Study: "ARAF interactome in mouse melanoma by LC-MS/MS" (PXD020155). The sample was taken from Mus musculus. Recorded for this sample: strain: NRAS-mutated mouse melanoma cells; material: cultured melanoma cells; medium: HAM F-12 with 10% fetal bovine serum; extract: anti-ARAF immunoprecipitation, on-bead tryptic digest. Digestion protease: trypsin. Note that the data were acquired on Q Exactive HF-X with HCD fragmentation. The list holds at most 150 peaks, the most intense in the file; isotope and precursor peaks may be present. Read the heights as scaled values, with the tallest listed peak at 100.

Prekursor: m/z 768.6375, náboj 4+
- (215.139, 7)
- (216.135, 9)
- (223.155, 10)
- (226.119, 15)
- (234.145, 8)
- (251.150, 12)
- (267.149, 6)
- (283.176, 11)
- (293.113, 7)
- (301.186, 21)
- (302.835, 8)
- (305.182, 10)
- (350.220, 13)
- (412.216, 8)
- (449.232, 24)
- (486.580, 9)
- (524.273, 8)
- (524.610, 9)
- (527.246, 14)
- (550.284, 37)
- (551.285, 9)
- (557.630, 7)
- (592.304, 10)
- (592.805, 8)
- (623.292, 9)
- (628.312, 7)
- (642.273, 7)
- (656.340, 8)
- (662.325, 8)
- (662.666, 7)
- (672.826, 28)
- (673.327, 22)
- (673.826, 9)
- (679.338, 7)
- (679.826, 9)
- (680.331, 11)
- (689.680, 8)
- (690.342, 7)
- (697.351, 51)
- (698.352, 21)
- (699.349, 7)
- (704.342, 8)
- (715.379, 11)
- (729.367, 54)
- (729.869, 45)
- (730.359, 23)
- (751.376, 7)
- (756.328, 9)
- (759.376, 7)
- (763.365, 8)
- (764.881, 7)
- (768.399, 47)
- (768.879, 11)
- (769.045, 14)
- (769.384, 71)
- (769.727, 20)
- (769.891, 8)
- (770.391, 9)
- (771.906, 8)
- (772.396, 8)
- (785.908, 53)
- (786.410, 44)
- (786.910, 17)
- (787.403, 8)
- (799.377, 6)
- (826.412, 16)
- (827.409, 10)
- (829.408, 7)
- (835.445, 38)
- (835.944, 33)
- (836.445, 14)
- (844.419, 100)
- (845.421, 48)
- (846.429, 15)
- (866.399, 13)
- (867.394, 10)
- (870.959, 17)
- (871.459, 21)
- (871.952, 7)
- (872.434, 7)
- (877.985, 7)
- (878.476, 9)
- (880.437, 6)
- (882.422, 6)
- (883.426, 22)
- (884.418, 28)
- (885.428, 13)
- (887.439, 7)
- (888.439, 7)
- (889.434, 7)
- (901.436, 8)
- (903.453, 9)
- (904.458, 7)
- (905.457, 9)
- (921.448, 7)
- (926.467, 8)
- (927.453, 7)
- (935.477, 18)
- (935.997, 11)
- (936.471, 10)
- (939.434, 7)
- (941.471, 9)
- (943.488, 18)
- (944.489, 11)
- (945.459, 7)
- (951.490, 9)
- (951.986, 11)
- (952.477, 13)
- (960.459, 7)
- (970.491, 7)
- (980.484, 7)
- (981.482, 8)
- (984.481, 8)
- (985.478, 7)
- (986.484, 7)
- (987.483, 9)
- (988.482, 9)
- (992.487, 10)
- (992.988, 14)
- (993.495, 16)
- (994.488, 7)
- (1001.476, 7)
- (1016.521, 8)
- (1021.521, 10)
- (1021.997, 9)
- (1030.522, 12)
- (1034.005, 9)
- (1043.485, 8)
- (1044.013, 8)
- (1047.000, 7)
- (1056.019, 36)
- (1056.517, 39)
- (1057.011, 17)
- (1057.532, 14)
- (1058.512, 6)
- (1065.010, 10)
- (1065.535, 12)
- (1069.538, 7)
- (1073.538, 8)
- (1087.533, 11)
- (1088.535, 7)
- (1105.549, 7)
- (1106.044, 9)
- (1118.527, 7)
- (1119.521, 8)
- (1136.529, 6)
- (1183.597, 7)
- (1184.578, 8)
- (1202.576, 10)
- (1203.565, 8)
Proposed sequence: IVHFSVGHDGSHALLVAEDGSVFFTGSASK
Confidence: 0.99
Also possible: -
PTMs: none
Molecular formula: C138H207N37O43
Monoisotopic mass: 3070.5148 Da
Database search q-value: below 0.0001
Protein match: E3 ubiquitin-protein ligase MYCBP2 (Mycbp2, Q7TPH6)
Location: 582-611
Taxon: Mus musculus
Precursor neutral mass: 3070.521 Da
Interpreted peaks:
234.145,y2
305.182,y3
449.232,y5
550.284,y6
697.351,y7
844.419,y8
943.488,y9
1030.522,y10
1087.533,y11
1202.576,y12
350.220,b3
992.487,b9
1136.529,b11
672.826,b13 2+
729.367,b14 2+
486.580,b14 3+
785.908,b15 2+
524.273,b15 3+
835.445,b16 2+
870.959,b17 2+
935.477,b18 2+
992.988,b19 2+
662.325,b19 3+
1021.521,b20 2+
1065.010,b21 2+
216.135,y2-H2O
679.338,y7-H2O
680.331,y7-NH3
826.412,y8-H2O
926.467,y9-NH3
1069.538,y11-H2O
1184.578,y12-H2O
799.377,y16-NH3 2+
1118.527,b11-H2O
628.312,b12-H2O 2+
1056.019,b21-H2O 2+
1105.549,b22-H2O 2+
524.610,b15 3+ isotope
551.285,y6 isotope
662.666,b19 3+ isotope
673.327,b13 2+ isotope
673.826,b13 2+ 2nd isotope
698.352,y7 isotope
699.349,y7 2nd isotope
729.869,b14 2+ isotope
786.410,b15 2+ isotope
786.910,b15 2+ 2nd isotope
827.409,y8-H2O isotope
835.944,b16 2+ isotope
836.445,b16 2+ 2nd isotope
845.421,y8 isotope
846.429,y8 2nd isotope
871.459,b17 2+ isotope
944.489,y9 isotope
993.495,b19 2+ isotope
1056.517,b21-H2O 2+ isotope
1057.011,b21-H2O 2+ 2nd isotope
1088.535,y11 isotope
1106.044,b22-H2O 2+ isotope
1119.521,b11-H2O isotope